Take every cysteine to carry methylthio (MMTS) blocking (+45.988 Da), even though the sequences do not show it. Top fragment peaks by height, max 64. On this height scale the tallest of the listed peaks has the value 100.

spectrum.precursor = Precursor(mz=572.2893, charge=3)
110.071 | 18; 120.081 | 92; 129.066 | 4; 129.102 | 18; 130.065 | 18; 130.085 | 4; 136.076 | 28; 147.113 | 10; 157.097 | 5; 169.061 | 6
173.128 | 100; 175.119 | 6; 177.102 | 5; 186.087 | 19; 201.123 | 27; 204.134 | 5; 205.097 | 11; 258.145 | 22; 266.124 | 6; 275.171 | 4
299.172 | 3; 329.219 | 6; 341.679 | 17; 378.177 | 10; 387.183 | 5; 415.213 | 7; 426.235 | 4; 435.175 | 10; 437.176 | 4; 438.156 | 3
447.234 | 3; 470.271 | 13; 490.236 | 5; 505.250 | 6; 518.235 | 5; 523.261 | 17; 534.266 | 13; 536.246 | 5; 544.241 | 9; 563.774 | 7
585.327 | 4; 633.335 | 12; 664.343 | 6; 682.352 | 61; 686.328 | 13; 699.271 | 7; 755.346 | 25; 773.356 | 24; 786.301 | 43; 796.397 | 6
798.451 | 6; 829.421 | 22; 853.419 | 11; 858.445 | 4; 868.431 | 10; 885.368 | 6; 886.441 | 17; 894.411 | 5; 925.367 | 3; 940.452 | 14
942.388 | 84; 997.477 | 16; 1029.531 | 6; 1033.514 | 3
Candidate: HQGSLYSLFPDHSVK [high, 99%]
Modified residues: none
Chemical formula: C78H115N21O23
Precursor mass error: -0.8 ppm
Intensity explained: 64%
Backbone bonds with an ion: 8 of 14
Protein's organism: Rattus norvegicus
Measured neutral mass: 1713.846 Da
Stretches of unproven order: H1-Q2, G3-L5, P10-D11, H12-V14
Ion assignments: {"y1": 147.113, "y4": 470.271, "y6": 682.352, "y6++": 341.679, "y7": 829.421, "y7++": 415.213, "y9": 1029.531, "b2": 266.124, "b5": 523.261, "b6": 686.328, "b7": 773.356, "b7++": 387.183, "b8": 886.441, "b9": 1033.514, "y1-H2O": 129.102, "y1-NH3": 130.085, "y6-H2O": 664.343, "b5-H2O": 505.250, "b7-H2O": 755.346, "b7-H2O++": 378.177, "b8-H2O": 868.431, "a8": 858.445, "internal-SL-CO": 173.128, "internal-QG": 186.087, "internal-SL": 201.123, "internal-GSL": 258.145, "internal-PDHS": 437.176, "internal-PDHSV": 536.246, "imm H": 110.071, "imm F": 120.081, "imm Y": 136.076}

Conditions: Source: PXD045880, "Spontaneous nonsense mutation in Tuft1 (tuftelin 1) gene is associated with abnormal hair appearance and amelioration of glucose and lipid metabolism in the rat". Species: Rattus norvegicus. Protease used: trypsin. MS instrument: Orbitrap Exploris 480 | fragmentation: HCD.